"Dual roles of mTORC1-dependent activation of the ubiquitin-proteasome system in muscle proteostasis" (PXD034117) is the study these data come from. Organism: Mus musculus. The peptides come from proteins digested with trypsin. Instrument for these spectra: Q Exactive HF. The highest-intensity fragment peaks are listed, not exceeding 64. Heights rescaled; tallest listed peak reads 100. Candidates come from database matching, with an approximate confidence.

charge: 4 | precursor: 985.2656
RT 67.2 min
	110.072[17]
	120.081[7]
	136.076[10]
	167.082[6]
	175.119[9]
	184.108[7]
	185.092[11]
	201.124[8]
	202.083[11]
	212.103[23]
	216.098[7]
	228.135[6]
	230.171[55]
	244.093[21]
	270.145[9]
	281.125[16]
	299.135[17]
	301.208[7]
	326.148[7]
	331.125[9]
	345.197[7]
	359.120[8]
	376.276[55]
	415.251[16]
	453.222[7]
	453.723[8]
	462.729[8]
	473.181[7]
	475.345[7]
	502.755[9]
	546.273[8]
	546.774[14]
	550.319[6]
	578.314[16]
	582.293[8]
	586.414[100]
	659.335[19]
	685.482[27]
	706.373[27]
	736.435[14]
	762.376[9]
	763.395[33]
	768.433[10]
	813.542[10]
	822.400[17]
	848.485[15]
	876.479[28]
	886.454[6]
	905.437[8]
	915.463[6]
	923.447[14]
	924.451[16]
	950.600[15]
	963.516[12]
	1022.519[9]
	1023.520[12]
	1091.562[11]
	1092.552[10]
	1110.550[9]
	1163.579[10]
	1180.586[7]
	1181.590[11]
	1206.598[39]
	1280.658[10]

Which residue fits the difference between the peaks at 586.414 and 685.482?
The two peaks differ by 99.068; this matches valine (V), residue mass 99.068.

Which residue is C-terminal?
Lysine, i.e. K.

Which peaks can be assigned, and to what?
y1 = 376.276, y3 = 586.414, y4 = 685.482, y5 = 813.542, y6 = 950.600, y11 2+ = 768.433, y12 3+ = 550.319, b2 = 415.251, b3 = 578.314, b4 = 706.373, b5 = 763.395, b6 = 876.479, b7 = 963.516, b8 = 1091.562, b9 = 1206.598, y11-CH4SO 2+ = 736.435, a6 = 848.485, PN-CO internal = 184.108, LS internal = 201.124, NS internal = 202.083, PN internal = 212.103, SQ internal = 216.098, NL internal = 228.135, QD internal = 244.093, PNS-H2O internal = 281.125, PNS internal = 299.135, PNN internal = 326.148, SQD internal = 331.125, DQD internal = 359.120, PNNM[Oxidation] internal = 473.181, imm. H = 110.072, imm. Y = 136.076, whole tag = 230.171

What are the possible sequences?
  [TMT6plex]-GQYQGLSQDPNSLSNLDQDLPNNM[Oxidation]IHQVPIK[TMT6plex], probability 0.99

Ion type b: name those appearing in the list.
b2, b3, b4, b5, b6, b7, b8 and b9.

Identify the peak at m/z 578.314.
The signal at m/z 578.314 is annotated b3: the first 3 residues (GQY), charge 1+.

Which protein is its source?
UDP-glucose:glycoprotein glucosyltransferase 1 (Uggt1, Q6P5E4), residues 1436 to 1466.